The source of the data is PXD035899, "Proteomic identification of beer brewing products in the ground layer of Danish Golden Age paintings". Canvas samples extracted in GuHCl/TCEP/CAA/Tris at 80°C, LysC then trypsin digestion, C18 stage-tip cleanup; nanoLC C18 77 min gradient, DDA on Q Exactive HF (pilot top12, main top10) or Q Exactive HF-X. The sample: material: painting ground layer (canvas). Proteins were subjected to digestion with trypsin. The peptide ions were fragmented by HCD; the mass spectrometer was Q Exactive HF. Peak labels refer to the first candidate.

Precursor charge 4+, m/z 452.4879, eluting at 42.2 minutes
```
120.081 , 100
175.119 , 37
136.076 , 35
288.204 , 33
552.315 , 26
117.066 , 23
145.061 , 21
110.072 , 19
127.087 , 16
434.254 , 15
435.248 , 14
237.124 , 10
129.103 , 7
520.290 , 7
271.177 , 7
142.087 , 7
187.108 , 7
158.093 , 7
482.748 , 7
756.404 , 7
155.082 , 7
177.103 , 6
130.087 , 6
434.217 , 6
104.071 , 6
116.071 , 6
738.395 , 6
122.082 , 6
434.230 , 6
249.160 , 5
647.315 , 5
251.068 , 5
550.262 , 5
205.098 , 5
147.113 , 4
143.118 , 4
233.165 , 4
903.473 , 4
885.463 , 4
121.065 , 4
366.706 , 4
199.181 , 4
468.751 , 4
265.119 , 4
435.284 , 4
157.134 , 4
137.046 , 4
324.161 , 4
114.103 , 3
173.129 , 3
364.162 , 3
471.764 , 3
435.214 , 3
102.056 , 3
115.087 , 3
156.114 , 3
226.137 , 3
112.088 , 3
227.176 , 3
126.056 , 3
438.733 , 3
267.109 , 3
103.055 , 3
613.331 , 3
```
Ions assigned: 102.06 Imm-E, 110.07 Imm-H, 112.09 Imm-R-NH3, 117.07 a2, 120.08 Imm-F, 127.09 internal GP-CO, 136.08 Imm-Y, 145.06 b2, 155.08 internal GP, 158.09 y1-NH3, 175.12 y1, 177.10 internal FG-CO, 205.10 internal FG, 226.14 y3 2+, 237.12 internal TY-CO, 265.12 internal TY, 267.11 internal EH, 271.18 y2-NH3, 288.20 y2, 364.16 internal PEH, 550.26 internal PEHK(cm), 552.32 y4, 647.32 internal PPEHK(cm), 738.40 y6-H2O, 756.40 y6, 885.46 y7-H2O, 903.47 y7
Interpretation: SGPPEHK(cm)LFGFTYLR (confidence 65%); or something else (confidence 35%)